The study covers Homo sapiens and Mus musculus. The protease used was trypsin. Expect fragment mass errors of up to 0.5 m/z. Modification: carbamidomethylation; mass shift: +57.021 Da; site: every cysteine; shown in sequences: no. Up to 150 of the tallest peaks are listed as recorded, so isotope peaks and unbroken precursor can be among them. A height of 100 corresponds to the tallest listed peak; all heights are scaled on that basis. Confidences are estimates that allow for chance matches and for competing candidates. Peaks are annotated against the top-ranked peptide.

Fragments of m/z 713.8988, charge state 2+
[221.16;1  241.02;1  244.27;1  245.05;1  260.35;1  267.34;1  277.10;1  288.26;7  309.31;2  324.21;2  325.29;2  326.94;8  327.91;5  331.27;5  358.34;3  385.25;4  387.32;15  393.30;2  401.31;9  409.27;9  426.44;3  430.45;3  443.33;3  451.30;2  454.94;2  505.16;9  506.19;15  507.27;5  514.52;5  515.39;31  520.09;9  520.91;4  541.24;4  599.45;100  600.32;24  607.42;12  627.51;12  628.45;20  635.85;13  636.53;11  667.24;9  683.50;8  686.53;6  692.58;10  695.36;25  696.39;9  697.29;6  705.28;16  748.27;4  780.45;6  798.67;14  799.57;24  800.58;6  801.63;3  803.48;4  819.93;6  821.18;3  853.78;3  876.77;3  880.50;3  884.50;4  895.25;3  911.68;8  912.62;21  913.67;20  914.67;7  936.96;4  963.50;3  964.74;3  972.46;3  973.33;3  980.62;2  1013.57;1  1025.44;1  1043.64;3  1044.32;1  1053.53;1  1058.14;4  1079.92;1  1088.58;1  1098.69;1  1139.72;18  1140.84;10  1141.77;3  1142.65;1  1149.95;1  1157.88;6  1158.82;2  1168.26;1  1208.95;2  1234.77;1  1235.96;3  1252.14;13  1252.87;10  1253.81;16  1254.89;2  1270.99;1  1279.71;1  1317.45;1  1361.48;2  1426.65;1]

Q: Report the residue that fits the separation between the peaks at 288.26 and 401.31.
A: Gap 113.05: leucine or isoleucine (L/I), residue mass 113.08.

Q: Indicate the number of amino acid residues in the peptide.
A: It has 12 residues.

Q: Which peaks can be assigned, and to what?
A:
288.26: y2 +IR
401.31: y3 +L
515.39: y4 +N
628.45: y5 +L
798.67: y7 +GL
913.67: y8 +D
1157.88: y10 +DE
635.85: y11^2 +I
385.25: b3 +(carb)-IID
686.53: b6 +EDG
799.57: b7 +L
912.62: b8 +L
1139.72: b10 +NL
1252.87: b11 +I
1253.81: y11-NH3
1234.77: b11-H2O
705.28: precursor-H2O^2
800.58: b7 M+1
914.67: y8 M+1
1140.84: b10 M+1
1158.82: y10 M+1
1254.89: y11-NH3 M+1

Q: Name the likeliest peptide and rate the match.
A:
#1 (carb)-IIDEDGLLNLIR [90%]

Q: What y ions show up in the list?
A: y2, y3, y4, y5, y7, y8, y10 and y11.

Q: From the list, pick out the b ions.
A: b3, b6, b7, b8, b10 and b11.

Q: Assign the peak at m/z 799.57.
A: That peak, m/z 799.57, is b7: the first 7 residues (IIDEDGL), charge 1+.